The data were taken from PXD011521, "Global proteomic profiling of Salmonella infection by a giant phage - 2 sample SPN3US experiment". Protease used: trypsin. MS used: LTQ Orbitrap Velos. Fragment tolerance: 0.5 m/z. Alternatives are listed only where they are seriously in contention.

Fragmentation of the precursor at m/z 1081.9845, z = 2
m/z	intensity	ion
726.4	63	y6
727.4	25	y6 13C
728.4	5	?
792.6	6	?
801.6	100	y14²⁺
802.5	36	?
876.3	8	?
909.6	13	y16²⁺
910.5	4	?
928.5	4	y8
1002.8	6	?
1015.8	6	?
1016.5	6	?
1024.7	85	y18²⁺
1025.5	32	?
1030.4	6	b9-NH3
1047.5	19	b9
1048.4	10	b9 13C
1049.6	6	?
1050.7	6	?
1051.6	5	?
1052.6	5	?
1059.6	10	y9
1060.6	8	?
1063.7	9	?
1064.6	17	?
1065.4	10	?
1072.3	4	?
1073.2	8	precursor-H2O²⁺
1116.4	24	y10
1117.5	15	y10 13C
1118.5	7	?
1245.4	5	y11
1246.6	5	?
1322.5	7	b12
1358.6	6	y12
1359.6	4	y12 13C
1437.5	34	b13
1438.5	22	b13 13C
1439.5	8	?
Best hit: DTETDSRLEGMSDAFSVFR - very strong, 99%
Molecular formula: C90H139N25O35S
Precursor mass error: -1.9 ppm
Bond coverage: 10 of 18